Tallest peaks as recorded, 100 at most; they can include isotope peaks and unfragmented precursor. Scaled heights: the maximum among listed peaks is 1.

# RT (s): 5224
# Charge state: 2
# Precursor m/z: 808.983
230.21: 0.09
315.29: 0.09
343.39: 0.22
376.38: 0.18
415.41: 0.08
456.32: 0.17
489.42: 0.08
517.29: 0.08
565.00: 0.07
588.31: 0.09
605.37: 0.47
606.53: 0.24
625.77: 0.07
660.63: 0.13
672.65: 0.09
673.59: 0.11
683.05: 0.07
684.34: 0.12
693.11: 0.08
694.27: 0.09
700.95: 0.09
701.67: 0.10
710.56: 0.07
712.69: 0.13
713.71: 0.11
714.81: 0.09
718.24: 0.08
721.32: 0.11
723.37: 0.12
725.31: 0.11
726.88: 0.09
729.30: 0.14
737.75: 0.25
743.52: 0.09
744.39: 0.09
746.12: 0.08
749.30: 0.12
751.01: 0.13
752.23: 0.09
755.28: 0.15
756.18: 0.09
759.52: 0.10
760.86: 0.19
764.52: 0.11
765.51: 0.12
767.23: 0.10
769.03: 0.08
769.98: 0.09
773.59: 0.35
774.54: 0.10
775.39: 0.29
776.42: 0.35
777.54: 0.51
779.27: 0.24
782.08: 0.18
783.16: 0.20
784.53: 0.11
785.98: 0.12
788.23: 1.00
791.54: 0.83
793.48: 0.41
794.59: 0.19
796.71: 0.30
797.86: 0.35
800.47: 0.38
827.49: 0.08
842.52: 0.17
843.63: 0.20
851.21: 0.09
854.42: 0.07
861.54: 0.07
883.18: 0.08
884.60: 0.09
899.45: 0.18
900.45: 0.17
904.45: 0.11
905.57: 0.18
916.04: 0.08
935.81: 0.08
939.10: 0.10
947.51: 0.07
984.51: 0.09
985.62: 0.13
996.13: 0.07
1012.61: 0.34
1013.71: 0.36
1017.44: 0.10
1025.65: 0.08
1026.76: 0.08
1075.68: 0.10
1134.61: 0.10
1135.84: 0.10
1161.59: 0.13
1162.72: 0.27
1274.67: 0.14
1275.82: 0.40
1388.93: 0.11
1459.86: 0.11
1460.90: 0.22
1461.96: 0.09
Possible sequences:
  [+229.1629]-IISK[+42.0106]EGIPGLYR (0.90)
Chemical formula: C72[13C]4H126N17[15N]O20 | Source protein: Mitochondrial adenyl nucleotide antiporter SLC25A24 (SLC25A24, Q6NUK1) | Location: 434-445 | Organism: Homo sapiens | Observed mass: 1615.951 Da
Fragment assignments: 315.29 a1; 343.39 b1; 456.32 b2; 588.31 y5-NH3; 605.37 y5; 606.53 y5 iso1; 718.24 y6; 775.39 y7; 800.47 parent-H2O²⁺; 842.52 b5; 899.45 b6; 904.45 y8; 1012.61 b7; 1161.59 y10; 1274.67 y11

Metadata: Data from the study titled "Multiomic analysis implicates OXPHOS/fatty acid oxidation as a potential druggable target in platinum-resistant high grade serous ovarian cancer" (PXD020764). The sample originates from Homo sapiens. The sample was digested using trypsin. Data were collected with CID fragmentation on Orbitrap Fusion. Fragment m/z values are accurate only to about 0.5.